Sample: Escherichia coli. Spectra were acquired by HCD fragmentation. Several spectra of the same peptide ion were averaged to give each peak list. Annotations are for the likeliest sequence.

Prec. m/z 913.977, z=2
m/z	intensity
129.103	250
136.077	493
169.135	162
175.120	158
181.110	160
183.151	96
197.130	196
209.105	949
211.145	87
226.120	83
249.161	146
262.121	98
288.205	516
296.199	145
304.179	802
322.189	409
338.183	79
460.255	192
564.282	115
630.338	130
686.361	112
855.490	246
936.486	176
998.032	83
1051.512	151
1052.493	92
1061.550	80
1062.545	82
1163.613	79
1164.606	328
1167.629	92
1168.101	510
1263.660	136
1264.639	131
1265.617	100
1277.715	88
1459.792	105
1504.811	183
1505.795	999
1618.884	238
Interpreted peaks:
- y1 +R, 175.120
- y2 +I, 288.205
- y4 +GD, 460.255
- y8, 936.486
- y10 +N(+0.98)I, 1164.606
- b2 +HA, 209.105
- b3 +L, 322.189
- y11-H2O^2, 630.338
- b3-H2O, 304.179
- a2, 181.110
- internal-LP-CO, 183.151
- internal-LP, 211.145
Suggested sequence: HALPMIN(+0.98)ILTFDGDIR
Match confidence: confident, 98%
Monoisotopic mass: 1825.9397 Da | Intensity explained: 43% | Backbone bonds with an ion: 7 of 15 | Protein's organism: Escherichia coli